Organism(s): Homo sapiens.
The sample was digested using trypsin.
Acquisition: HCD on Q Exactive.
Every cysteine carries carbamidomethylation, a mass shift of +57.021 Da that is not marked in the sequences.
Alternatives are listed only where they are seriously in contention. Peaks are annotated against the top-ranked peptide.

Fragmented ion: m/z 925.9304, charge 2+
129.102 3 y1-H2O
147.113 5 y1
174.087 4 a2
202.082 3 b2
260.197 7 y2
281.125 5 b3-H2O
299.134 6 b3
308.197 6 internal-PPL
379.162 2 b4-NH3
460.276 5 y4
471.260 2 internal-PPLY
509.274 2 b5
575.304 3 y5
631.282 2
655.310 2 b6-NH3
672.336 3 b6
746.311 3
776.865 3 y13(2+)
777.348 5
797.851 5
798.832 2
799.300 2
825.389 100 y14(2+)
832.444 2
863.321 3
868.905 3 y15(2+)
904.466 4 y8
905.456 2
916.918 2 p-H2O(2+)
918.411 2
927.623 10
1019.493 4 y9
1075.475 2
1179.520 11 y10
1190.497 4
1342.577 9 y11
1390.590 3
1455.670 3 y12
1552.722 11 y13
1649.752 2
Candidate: NSPPLYCDSEIDAELK (prob. 99%)
Calculated mass: 1849.8404 Da | Error: +3.2 ppm | Explained intensity: 81% | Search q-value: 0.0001 | From protein: Vitamin D-binding protein (GC, P02774) | Location: 456-471 | Protein's organism: Homo sapiens | Peptide ends: one end was not made by the enzyme